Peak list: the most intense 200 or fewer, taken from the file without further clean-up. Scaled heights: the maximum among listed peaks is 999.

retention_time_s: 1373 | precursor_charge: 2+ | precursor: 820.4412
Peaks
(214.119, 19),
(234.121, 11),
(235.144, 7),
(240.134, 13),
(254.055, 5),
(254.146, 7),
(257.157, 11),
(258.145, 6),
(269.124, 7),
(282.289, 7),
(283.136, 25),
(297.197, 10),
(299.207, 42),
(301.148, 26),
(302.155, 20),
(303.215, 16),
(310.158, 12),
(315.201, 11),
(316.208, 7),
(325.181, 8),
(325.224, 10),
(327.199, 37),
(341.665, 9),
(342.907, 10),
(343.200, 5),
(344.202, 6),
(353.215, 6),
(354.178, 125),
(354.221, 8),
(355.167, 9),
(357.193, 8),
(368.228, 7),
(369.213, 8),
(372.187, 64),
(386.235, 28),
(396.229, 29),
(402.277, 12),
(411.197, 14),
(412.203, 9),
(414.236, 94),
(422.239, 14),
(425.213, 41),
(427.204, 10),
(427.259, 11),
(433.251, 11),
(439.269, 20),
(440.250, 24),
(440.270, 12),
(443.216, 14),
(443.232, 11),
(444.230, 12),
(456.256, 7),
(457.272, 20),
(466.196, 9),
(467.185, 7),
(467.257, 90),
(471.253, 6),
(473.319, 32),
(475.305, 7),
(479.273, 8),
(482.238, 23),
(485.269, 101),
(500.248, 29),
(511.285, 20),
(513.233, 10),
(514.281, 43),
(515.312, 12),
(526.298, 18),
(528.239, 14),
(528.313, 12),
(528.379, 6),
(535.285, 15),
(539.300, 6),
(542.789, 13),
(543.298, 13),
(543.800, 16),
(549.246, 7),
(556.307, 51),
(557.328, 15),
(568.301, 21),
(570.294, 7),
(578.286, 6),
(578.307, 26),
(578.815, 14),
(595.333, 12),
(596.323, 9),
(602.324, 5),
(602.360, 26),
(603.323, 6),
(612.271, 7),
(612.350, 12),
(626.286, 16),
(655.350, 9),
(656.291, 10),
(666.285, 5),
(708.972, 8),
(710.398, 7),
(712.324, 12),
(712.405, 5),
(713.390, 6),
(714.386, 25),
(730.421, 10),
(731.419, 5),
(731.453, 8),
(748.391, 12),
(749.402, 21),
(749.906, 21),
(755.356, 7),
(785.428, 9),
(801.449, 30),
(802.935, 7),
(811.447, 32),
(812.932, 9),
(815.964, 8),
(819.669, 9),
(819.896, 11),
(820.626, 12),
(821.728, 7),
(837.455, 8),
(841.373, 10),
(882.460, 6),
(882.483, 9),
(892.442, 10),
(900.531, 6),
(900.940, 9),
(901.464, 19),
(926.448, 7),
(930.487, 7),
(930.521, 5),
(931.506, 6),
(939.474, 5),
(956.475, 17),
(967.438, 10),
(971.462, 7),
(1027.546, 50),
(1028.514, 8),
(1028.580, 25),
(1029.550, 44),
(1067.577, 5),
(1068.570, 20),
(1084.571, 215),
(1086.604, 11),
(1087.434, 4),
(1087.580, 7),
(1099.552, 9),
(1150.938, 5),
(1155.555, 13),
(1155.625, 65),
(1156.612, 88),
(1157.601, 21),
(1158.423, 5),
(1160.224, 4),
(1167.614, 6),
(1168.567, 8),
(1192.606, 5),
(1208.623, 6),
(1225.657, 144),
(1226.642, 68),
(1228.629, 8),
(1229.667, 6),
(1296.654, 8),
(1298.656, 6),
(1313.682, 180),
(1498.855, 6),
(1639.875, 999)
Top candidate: AAALSAAGPEAQEAVRK
Confidence: very high, 99%
PTMs: none; Calculated mass: 1638.8689 Da; Precursor mass error: -0.7 ppm; Explained intensity: 58%; Backbone bonds with an ion: 14 of 16; From protein: Sodium export permease protein (CCNA_03407, A0A0H3CBI4); Location: 83-99; Protein's organism: Caulobacter vibrioides; Measured neutral mass: 1638.868 Da; Order not shown by the fragments: R16-K17
Peak identities: 214.119 b3, 299.207 a4, 303.215 y2, 327.199 b4, 386.235 a5, 396.229 b5-H2O, 402.277 y3, 414.236 b5, 456.256 int EAVR, 457.272 a6, 467.257 b6-H2O, 473.319 y4, 485.269 b6, 514.281 y9++, 528.313 a7, 542.789 y10++, 556.307 b7, 578.307 y11++, 602.360 y5, 712.405 y6-H2O, 713.390 y6-NH3, 730.421 y6, 731.419 y6 13C, 749.402 y15++, 749.906 y15++ 13C, 801.449 y7, 811.447 precursor-H2O++, 892.442 b11-H2O, 930.487 y8, 1027.546 y9, 1084.571 y10, 1155.625 y11, 1208.623 y12-H2O, 1226.642 y12, 1296.654 y13-NH3, 1313.682 y13, 1639.875 precursor

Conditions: Organism of origin: Caulobacter vibrioides NA1000. Sample details: strain: NA1000; material: whole cells. Proteins were subjected to digestion with trypsin. Acquired on timsTOF Pro.